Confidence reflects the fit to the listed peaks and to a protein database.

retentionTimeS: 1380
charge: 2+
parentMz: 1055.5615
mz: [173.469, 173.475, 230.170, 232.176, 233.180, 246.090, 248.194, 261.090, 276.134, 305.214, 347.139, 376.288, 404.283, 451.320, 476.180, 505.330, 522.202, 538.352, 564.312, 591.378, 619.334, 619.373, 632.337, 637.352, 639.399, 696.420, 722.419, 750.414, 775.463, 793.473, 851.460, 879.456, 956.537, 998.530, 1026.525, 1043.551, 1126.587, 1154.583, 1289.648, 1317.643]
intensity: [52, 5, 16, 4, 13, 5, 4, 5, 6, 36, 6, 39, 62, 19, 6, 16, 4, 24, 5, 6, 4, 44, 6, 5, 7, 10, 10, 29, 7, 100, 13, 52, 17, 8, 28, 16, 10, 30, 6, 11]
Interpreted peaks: [(793.473, "y5"), (404.283, "b1"), (879.456, "b5"), (619.373, "b3"), (376.288, "a1"), (305.214, "cleaved tag"), (1154.583, "b7"), (750.414, "b4"), (1026.525, "b6"), (538.352, "y2"), (451.320, "y1"), (956.537, "y6"), (505.330, "b2"), (851.460, "a5"), (1317.643, "b8"), (696.420, "y4"), (722.419, "a4"), (1126.587, "a7"), (998.530, "a6"), (639.399, "y3"), (775.463, "y5-H2O"), (476.180, "TNME internal"), (276.134, "FQ internal"), (1289.648, "a8"), (347.139, "TNM internal"), (591.378, "a3"), (261.090, "ME internal"), (246.090, "NM internal"), (522.202, "NMEF internal")]
Call: [iTRAQ8plex]-VTNMEFQYPGTSK[iTRAQ8plex] [very strong, 99%]
Share of listed intensity explained: 83% | Bond coverage: 12 of 12 | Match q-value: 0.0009 | Protein match: Elongation factor 3A (YEF3, P16521) | Protein positions: 669-681 | Taxon: Saccharomyces cerevisiae

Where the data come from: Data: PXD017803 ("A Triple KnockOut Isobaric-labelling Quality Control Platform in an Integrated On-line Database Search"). Material from Saccharomyces cerevisiae was analysed. Digest: trypsin. Fragmentation technique: HCD.